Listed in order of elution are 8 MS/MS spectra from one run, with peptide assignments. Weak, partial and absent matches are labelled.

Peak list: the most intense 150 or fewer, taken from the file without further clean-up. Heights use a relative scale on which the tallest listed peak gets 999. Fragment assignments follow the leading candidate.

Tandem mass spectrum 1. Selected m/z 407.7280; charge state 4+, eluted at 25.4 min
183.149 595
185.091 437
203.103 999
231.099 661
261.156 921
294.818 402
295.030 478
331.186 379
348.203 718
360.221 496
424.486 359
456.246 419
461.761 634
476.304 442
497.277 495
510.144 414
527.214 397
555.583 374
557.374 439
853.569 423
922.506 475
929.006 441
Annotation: 261.156 (y2); 360.221 (y3); 497.277 (y4); 922.506 (y8); 461.761 (y8(2+)); 231.099 (b2); 456.246 (b4); 203.103 (a2); 348.203 (int(PLH))
Best candidate: TEKPLHPTNLHVNK, 0.90
Molecular formula: C72H118N22O21
Precursor neutral mass: 1626.883 Da

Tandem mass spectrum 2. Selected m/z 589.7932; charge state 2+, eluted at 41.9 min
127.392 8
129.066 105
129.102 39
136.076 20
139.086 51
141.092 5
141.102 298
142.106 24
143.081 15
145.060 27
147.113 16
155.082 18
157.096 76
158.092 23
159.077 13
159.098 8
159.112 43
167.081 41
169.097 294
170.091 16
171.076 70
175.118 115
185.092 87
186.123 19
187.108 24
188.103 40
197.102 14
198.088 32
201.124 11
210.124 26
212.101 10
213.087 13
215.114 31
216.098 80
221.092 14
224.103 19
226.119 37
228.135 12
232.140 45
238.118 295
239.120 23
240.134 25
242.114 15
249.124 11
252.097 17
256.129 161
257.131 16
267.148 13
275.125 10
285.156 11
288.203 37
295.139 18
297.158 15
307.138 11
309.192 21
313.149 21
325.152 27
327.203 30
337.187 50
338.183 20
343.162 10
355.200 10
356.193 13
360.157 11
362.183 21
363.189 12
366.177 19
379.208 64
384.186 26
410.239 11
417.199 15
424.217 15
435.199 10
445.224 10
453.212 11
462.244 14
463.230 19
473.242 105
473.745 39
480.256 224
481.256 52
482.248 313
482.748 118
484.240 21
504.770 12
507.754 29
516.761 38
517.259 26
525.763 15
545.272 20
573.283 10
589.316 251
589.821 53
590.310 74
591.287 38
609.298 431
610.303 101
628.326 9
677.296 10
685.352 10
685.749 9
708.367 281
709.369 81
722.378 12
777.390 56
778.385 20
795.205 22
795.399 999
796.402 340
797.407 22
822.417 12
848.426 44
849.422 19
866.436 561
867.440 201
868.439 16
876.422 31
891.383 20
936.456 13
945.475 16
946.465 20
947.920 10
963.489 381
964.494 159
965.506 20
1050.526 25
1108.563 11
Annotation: 175.118 (y1); 232.140 (y2); 379.208 (y3); 480.256 (y4); 609.298 (y5); 708.367 (y6); 795.399 (y7); 866.436 (y8); 963.489 (y9); 482.248 (y9(2+)); 1050.526 (y10); 525.763 (y10(2+)); 129.066 (b2); 216.098 (b3); 313.149 (b4); 384.186 (b5); 158.092 (y1-17); 215.114 (y2-17); 362.183 (y3-17); 462.244 (y4-18); 463.230 (y4-17); 777.390 (y7-18); 848.426 (y8-18); 945.475 (y9-18); 946.465 (y9-17); 473.242 (y9-18(2+)); 516.761 (y10-18(2+)); 545.272 (y11-18(2+)); 198.088 (b3-18); 295.139 (b4-18); 366.177 (b5-18); 453.212 (b6-18); 188.103 (a3); 285.156 (a4); 356.193 (a5); 141.102 (int(PA-28)); 145.060 (int(GS)); 157.096 (int(SP-28)); 159.077 (int(AS)); 159.112 (int(SV-28)); 167.081 (int(SP-18)); 169.097 (int(PA)); 185.092 (int(SP)); 187.108 (int(SV)); 224.103 (int(GSP-18)); 238.118 (int(SPA-18)); 242.114 (int(GSP)); 249.124 (int(TF)); 256.129 (int(SPA)); 343.162 (int(SPAS)); 355.200 (int(PASV)); 417.199 (int(SVET)); 484.240 (int(PASVE)); 142.106 (int(PA-28)+i); 239.120 (int(SPA-18)+i); 257.131 (int(SPA)+i); 363.189 (y3-17+i); 473.745 (y9-18(2+)+i); 481.256 (y4+i); 482.748 (y9(2+)+i); 517.259 (y10-18(2+)+i); 610.303 (y5+i); 709.369 (y6+i); 796.402 (y7+i); 797.407 (y7+2i); 849.422 (y8-18+i); 867.440 (y8+i); 868.439 (y8+2i); 964.494 (y9+i); 965.506 (y9+2i)
Best candidate: AGSPASVETFGR, 0.99
Molecular formula: C50H79N15O18
Precursor neutral mass: 1177.572 Da

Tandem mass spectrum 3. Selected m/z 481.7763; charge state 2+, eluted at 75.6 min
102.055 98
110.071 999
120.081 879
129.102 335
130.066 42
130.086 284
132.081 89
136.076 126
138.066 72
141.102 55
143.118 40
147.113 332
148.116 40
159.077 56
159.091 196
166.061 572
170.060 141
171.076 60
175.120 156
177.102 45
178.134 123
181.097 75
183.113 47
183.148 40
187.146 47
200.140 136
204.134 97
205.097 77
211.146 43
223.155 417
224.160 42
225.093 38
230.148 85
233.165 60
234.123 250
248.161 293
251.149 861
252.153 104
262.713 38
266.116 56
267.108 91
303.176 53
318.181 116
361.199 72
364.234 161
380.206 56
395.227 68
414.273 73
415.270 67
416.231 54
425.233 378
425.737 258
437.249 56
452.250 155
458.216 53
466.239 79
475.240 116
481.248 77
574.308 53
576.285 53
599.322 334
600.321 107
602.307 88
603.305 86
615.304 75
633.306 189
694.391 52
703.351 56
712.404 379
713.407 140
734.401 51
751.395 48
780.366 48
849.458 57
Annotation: 147.113 (y1); 248.161 (y2); 395.227 (y3); 452.250 (y4); 599.322 (y5); 712.404 (y6); 849.458 (y7); 425.233 (y7(2+)); 251.149 (b2); 364.234 (b3); 129.102 (y1-18); 130.086 (y1-17); 230.148 (y2-18); 694.391 (y6-18); 416.231 (y7-18(2+)); 223.155 (a2); 177.102 (int(FG-28)); 205.097 (int(FG)); 318.181 (int(LFG)); 110.071 (imm(H)); 120.081 (imm(F)); 148.116 (y1+i); 224.160 (a2+i); 252.153 (b2+i); 425.737 (y7(2+)+i); 600.321 (y5+i); 713.407 (y6+i)
Best candidate: IHLFGFTK, 0.99
Molecular formula: C48H71N11O10
Precursor neutral mass: 961.538 Da

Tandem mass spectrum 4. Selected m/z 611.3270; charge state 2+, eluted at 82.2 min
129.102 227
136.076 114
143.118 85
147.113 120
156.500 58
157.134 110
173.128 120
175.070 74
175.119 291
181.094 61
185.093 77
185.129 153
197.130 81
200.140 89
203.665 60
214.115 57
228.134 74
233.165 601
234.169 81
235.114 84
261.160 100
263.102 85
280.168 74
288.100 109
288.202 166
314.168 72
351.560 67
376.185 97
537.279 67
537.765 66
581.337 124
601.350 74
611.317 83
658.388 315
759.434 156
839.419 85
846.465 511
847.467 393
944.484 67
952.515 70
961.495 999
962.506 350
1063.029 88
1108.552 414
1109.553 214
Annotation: 175.119 (y1); 288.202 (y2); 658.388 (y6); 759.434 (y7); 846.465 (y8); 961.495 (y9); 1108.552 (y10); 261.160 (b2); 376.185 (b3); 233.165 (a2); 157.134 (int(AL-28)); 185.129 (int(AL)); 263.102 (int(FD)); 314.168 (int(ALE)); 234.169 (a2+i); 847.467 (y8+i); 962.506 (y9+i); 1109.553 (y10+i)
Best candidate: IFDSTGALELR, 0.99
Molecular formula: C54H88N14O18
Precursor neutral mass: 1220.639 Da

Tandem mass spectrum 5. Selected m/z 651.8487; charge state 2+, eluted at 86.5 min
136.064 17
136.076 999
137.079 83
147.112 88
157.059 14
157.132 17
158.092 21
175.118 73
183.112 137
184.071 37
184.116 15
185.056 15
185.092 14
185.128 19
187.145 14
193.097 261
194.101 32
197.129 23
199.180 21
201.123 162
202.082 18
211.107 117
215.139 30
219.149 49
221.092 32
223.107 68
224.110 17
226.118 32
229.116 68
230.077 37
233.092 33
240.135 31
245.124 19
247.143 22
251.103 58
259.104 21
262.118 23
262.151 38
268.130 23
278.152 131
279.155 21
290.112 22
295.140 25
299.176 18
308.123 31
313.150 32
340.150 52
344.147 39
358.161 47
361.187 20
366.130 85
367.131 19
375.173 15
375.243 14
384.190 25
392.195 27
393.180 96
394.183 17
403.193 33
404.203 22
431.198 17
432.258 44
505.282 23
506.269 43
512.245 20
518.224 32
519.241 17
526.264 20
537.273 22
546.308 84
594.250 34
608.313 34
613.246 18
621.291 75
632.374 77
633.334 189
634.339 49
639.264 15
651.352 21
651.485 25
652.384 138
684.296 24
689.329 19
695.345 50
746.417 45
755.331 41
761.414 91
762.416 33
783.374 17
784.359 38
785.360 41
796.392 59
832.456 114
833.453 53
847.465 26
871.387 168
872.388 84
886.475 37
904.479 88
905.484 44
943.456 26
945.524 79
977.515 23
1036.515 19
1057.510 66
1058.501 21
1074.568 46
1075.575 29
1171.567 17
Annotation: 175.118 (y1); 262.151 (y2); 432.258 (y4); 632.374 (y6); 761.414 (y7); 832.456 (y8); 945.524 (y9); 1074.568 (y10); 229.116 (b2); 358.161 (b3); 158.092 (y1-17); 245.124 (y2-17); 211.107 (b2-18); 340.150 (b3-18); 201.123 (a2); 762.416 (y7+i); 833.453 (y8+i); 1075.575 (y10+i)
Best candidate: EVELAESLGLSR, 0.99
Molecular formula: C55H95N15O21
Precursor neutral mass: 1301.683 Da
Probable co-eluting peptide: VFNFTSAGSFAR [z=2] - 247.143 (b2); 361.187 (b3); 608.313 (y6); 695.345 (y7); 796.392 (y8); 943.456 (y9); 1057.510 (y10)

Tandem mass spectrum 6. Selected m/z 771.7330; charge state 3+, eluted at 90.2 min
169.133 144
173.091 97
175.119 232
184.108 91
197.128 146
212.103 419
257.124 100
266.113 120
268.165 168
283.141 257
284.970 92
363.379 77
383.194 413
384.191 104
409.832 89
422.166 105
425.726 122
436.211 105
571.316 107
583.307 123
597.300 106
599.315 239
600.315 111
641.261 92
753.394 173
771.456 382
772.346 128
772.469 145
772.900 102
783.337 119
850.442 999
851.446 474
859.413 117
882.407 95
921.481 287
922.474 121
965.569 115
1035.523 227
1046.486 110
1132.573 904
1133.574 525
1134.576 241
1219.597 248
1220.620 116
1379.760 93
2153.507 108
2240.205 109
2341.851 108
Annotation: 175.119 (y1); 753.394 (y6); 850.442 (y7); 425.726 (y7(2+)); 921.481 (y8); 1035.523 (y9); 1132.573 (y10); 1219.597 (y11); 173.091 (b2); 599.315 (b6); 283.141 (b3-18); 571.316 (a6); 169.133 (int(PV-28)); 184.108 (int(PN-28)); 197.128 (int(PV)); 212.103 (int(PN)); 257.124 (int(QQ)); 268.165 (int(GIP)); 383.194 (int(PVAD)); 384.191 (int(APSQ)); 583.307 (int(PVADLS)); 600.315 (b6+i); 851.446 (y7+i); 1133.574 (y10+i); 1134.576 (y10+2i)
Best candidate: TAQQGIPVADLSPNAPSQYTVR, 0.90
Molecular formula: C100H161N29O34
Precursor neutral mass: 2312.177 Da

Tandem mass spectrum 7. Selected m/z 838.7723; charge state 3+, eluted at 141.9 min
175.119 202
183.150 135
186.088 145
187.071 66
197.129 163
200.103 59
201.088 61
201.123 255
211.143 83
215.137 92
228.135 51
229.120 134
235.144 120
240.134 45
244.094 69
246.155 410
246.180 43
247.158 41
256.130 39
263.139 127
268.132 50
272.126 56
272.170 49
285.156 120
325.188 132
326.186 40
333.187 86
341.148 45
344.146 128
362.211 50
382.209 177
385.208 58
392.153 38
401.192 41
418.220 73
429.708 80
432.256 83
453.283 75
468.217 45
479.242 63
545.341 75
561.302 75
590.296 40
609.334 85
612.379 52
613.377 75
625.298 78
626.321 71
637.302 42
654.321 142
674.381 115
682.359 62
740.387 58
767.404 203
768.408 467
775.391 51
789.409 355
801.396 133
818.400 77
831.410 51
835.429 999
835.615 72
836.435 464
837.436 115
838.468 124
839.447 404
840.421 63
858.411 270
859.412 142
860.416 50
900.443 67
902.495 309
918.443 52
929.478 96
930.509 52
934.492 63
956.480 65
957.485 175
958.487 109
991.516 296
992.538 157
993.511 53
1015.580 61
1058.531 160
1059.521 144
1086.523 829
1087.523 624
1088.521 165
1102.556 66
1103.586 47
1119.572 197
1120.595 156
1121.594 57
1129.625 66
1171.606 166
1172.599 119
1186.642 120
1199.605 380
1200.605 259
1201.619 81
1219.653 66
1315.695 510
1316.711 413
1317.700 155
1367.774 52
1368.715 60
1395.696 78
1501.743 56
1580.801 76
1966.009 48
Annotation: 175.119 (y1); 246.155 (y2); 625.298 (y5); 835.429 (y7); 418.220 (y7(2+)); 934.492 (y8); 991.516 (y9); 1119.572 (y10); 1315.695 (y12); 468.217 (b4); 654.321 (b6); 801.396 (b7); 401.192 (b7(2+)); 858.411 (b8); 429.708 (b8(2+)); 957.485 (b9); 479.242 (b9(2+)); 1086.523 (b10); 1199.605 (b11); 1580.801 (b15); 818.400 (y7-17); 1102.556 (y10-17); 637.302 (b6-17); 626.321 (a6); 929.478 (a9); 1058.531 (a10); 1171.606 (a11); 183.150 (int(IP-28)); 186.088 (int(QG)); 187.071 (int(DA)); 197.129 (int(PV)); 201.088 (int(AE)); 201.123 (int(VE-28)); 211.143 (int(IP)); 228.135 (int(VQ)); 229.120 (int(VE)); 285.156 (int(VQG)); 325.188 (int(PVQ)); 382.209 (int(PVQG)); 247.158 (y2+i); 836.435 (y7+i); 837.436 (y7+2i); 859.412 (b8+i); 860.416 (b8+2i); 958.487 (b9+i); 1087.523 (b10+i); 1088.521 (b10+2i); 1172.599 (a11+i); 1200.605 (b11+i)
Best candidate: (pyro)-QRAESVFGVEIPVQGVPLYTDAR, 0.99
Molecular formula: C113H176N30O35
Precursor neutral mass: 2513.295 Da

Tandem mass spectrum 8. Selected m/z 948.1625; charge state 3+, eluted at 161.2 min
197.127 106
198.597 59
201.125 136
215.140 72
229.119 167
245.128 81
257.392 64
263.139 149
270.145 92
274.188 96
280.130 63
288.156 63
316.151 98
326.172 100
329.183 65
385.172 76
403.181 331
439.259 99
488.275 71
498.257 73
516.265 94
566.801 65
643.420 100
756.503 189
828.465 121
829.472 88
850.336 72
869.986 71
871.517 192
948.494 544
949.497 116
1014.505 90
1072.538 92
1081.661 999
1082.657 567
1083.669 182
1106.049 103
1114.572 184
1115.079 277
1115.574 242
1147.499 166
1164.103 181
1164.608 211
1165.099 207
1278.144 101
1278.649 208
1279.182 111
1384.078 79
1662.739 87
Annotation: 488.275 (y4); 288.156 (b3); 403.181 (b4); 385.172 (b8(2+)); 1278.144 (b25(2+)); 1115.079 (y21-17(2+)); 270.145 (b3-18); 1115.574 (y21-17(2+)+i); 1278.649 (b25(2+)+i)
Best candidate: TSVDHGTAFDIAGKGIADERSLLEALR, 0.60
Precursor neutral mass: 2841.466 Da

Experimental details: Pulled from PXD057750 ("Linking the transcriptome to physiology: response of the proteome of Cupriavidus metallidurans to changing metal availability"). The sample material stems from Cupriavidus metallidurans CH34. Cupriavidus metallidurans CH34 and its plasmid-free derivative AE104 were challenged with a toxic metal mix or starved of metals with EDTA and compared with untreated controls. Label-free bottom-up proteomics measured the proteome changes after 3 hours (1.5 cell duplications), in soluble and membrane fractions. Conditions of this sample: medium: Tris-buffered mineral salt medium with sodium gluconate. The proteins had been digested by trypsin. MS/MS on Orbitrap Exploris 480, fragmentation by HCD.